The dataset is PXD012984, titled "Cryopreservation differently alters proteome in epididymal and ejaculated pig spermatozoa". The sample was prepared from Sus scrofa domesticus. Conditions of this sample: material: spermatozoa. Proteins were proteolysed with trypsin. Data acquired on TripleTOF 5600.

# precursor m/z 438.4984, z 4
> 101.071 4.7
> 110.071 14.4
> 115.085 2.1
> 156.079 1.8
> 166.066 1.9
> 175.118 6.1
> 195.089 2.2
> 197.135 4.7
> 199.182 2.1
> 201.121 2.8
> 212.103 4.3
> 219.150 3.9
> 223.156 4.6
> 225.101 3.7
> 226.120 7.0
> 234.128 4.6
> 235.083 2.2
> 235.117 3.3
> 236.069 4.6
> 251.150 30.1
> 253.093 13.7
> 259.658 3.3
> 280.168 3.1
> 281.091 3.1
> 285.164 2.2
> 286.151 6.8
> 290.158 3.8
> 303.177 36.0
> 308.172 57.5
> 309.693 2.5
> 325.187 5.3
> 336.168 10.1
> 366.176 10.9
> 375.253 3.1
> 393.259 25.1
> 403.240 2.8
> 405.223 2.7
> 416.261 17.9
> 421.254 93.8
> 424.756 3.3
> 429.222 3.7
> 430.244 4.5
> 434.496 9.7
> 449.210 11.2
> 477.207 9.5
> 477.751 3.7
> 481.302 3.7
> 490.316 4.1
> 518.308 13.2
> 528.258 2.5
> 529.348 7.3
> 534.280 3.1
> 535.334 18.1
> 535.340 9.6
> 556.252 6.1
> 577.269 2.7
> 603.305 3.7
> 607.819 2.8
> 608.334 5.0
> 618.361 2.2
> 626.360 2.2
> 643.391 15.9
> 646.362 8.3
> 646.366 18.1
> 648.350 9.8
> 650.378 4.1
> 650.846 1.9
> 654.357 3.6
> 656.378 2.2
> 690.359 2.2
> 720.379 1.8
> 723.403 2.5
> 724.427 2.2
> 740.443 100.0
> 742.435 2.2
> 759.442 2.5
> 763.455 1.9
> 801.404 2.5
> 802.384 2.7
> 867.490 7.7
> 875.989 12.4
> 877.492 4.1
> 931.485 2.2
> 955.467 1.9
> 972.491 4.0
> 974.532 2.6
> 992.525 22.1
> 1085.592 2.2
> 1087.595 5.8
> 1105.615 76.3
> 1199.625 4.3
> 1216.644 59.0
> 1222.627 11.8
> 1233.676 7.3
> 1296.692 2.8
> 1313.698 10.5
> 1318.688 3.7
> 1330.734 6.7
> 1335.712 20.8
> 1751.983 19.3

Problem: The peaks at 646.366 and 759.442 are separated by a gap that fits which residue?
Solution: The gap amounts to 113.076; the matching residue is leucine or isoleucine (L/I) at residue mass 113.084.

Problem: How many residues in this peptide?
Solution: Its length is 15 residues.

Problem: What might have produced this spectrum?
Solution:
1) LHGLPQLDHPNLIQR (99%)

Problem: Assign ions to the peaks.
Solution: {"175.118": "y1", "303.177": "y2", "416.261": "y3", "529.348": "y4", "643.391": "y5", "740.443": "y6", "877.492": "y7", "992.525": "y8", "1105.615": "y9", "1233.676": "y10", "1330.734": "y11", "251.150": "b2", "308.172": "b3", "421.254": "b4", "518.308": "b5", "259.658": "b5^2", "646.366": "b6", "759.442": "b7", "1222.627": "b11", "1335.712": "b12", "285.164": "y2-18", "286.151": "y2-17", "626.360": "y5-17", "723.403": "y6-17", "974.532": "y8-18", "1087.595": "y9-18", "1216.644": "y10-17", "608.334": "y10-18^2", "1313.698": "y11-17", "290.158": "b3-18", "403.240": "b4-18", "742.435": "b7-17", "429.222": "b8-17^2", "603.305": "b11-17^2", "1318.688": "b12-17", "223.156": "a2", "393.259": "a4", "490.316": "a5", "875.989": "p^2", "195.089": "int(HG)", "212.103": "int(PN)", "226.120": "int(PQ)", "235.117": "int(HP)", "253.093": "int(DH)", "325.187": "int(PNL)", "366.176": "int(LDH)", "405.223": "int(HGLP)", "101.071": "imm. Q", "110.071": "imm. H"}

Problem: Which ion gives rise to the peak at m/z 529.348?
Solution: The ion y4 gives the peak at m/z 529.348; it corresponds to the last 4 residues (LIQR), charge 1+.

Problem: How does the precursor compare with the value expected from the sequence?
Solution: Compared with the calculated m/z (438.4982), the error amounts to +0.4 ppm.

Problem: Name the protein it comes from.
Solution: Ciliary microtubule inner protein 2A-C-like domain-containing protein (A0A8D0M0Z0), residues 202 to 216; number of other genes with the same peptide: 3.